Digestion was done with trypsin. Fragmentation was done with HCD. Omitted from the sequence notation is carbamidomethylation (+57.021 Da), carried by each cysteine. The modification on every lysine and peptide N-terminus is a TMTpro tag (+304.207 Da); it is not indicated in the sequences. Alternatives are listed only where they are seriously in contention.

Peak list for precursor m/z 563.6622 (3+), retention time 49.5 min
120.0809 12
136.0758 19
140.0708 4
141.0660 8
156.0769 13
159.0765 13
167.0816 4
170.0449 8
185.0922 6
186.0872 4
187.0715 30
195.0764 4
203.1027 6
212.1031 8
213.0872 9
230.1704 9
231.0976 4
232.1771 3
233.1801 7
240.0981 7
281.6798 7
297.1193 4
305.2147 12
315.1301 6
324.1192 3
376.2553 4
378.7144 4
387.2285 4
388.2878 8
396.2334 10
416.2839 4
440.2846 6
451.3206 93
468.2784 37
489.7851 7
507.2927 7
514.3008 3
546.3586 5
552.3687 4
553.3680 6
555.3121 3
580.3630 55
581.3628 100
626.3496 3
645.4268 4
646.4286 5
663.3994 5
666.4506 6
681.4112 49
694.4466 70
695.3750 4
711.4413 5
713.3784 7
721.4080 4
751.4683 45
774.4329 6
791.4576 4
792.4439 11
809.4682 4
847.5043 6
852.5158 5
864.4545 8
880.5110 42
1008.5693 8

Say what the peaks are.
[(451.32, "y1+ +K"), (580.36, "y2+ +E"), (681.41, "y3+ +T"), (809.47, "y4+ +Q"), (468.28, "b1+ +Y"), (581.36, "b2+ +L"), (694.45, "b3+ +I"), (751.47, "b4+ +G"), (880.51, "b5+ +E"), (1008.57, "b6+ +Q"), (281.68, "y2-H2O++"), (663.40, "y3-H2O+"), (791.46, "y4-H2O+"), (792.44, "y4-NH3+"), (396.23, "y4-H2O++"), (440.28, "a1+"), (553.37, "a2+"), (666.45, "a3+"), (852.52, "a5+"), (159.08, "internal GE-CO"), (187.07, "internal GE"), (203.10, "internal TE-CO"), (213.09, "internal TE-H2O"), (231.10, "internal TE"), (297.12, "internal GEQ-H2O"), (315.13, "internal GEQ"), (136.08, "Y immonium"), (305.21, "whole tag")]

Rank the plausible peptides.
1) YLIGEQTEK | secure

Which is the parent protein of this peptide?
Dual specificity calcium/calmodulin-dependent 3',5'-cyclic nucleotide phosphodiesterase 1A (Pde1a, Q61481), residues 18 to 26.

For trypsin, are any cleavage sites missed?
Zero missed sites.

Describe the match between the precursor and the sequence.
Expected m/z 563.6620; deviation +0.3 ppm.